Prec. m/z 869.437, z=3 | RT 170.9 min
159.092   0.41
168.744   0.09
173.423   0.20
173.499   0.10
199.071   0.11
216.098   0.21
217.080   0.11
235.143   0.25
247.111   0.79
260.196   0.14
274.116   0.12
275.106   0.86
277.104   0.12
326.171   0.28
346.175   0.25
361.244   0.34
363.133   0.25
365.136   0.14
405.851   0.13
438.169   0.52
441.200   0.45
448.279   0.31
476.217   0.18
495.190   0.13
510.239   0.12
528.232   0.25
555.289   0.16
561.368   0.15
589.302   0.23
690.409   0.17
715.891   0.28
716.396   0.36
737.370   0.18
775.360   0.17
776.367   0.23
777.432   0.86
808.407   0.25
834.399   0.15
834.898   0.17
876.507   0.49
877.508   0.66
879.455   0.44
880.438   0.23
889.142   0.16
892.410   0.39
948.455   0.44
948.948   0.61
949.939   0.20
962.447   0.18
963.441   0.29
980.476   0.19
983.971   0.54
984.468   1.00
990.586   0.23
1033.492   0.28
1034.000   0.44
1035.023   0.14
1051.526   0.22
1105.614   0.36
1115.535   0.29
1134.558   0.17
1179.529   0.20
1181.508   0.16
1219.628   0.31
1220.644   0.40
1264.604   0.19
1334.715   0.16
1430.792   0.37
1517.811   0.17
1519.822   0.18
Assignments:
260.196  y2 +IK
361.244  y3 +T
448.279  y4 +S
561.368  y5 +L
690.409  y6 +E
777.432  y7 +S
876.507  y8 +V
1219.628  y11 +DDL
216.098  b3 +SGA
363.133  b4 +M(ox)
476.217  b5 +I
589.302  b6 +L
775.360  b8 +DA
326.171  internal PLD
441.200  internal PLDD
159.092  immonium W
1220.644  y11 13C
Peptide call: SGAM(ox)ILDAWESPLDDLVSELSTIK [99%]
Formula: C114H184N26O41S
Monoisotopic mass: 2605.2833 Da
Residues whose order the peaks leave open: S1-A3, D7-A8, W9-L13, D14-L16, I23-K24

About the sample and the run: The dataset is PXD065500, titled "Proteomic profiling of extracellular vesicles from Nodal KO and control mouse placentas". Organism of origin: Mus musculus. Experimental condition: material: placental extracellular vesicles; time: embryonic day 10.5; extract: size exclusion chromatography EVs, gel band. Proteins were cut into peptides with trypsin. The instrument used was Orbitrap Fusion.